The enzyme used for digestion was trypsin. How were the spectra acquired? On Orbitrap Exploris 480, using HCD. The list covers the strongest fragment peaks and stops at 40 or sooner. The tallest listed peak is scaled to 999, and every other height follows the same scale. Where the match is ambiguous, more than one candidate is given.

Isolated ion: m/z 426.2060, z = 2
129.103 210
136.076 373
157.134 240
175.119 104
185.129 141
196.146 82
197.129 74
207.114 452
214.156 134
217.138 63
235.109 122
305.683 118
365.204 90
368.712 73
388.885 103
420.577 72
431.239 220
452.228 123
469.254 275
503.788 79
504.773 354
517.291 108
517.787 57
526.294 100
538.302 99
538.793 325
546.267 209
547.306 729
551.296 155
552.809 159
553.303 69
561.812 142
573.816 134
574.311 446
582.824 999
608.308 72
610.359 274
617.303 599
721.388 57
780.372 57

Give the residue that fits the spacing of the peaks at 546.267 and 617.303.
The match is alanine (A): gap 71.036, residue mass 71.037.

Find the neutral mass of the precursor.
First m/z − 1.00728, then × 2: 850.397 Da.

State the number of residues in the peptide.
It contains 8 residues.

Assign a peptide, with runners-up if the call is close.
AYADQGAR
Assignment confidence: confident, 99%

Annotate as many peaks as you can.
136.076,immonium Y
175.119,y1
207.114,a2
235.109,b2
431.239,y4
546.267,y5
617.303,y6
780.372,y7

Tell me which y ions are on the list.
y1, y4, y5, y6 and y7.

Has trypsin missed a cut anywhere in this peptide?
It has none.